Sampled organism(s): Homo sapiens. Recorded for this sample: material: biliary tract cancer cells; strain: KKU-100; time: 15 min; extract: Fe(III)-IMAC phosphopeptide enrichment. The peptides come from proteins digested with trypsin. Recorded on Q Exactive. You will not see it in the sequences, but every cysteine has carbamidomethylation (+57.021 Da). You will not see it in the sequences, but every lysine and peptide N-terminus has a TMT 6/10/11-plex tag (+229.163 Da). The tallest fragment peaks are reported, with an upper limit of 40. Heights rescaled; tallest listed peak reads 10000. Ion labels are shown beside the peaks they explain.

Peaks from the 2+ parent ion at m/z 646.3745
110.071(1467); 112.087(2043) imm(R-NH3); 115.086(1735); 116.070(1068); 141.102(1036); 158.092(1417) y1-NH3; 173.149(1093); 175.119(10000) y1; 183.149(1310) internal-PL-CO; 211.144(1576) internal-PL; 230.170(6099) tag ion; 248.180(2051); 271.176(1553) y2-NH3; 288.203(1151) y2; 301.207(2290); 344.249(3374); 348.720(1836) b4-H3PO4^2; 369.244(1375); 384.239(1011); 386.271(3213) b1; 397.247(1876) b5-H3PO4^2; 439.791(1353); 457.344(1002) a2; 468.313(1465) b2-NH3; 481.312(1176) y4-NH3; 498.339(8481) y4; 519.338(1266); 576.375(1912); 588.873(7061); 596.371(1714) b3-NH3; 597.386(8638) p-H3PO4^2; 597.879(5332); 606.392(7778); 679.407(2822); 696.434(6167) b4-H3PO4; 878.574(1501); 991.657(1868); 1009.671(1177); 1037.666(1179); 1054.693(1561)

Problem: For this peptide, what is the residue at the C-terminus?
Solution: Arginine (R).

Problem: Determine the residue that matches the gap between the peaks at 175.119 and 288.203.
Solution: The difference is 113.084, which corresponds to leucine or isoleucine (L/I), residue mass 113.084.

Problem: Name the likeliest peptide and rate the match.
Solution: RVQT(+79.97)PLLR [high, 99%]

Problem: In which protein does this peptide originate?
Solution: Septin-9 (SEPTIN9, Q9UHD8), residues 46 to 53.

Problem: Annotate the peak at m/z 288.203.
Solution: The ion observed at m/z 288.203 is y2. It represents the last 2 residues (LR), charge 1+.

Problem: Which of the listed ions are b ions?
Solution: b1.

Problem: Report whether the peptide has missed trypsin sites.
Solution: The enzyme failed to cut after R1, giving a count of 1.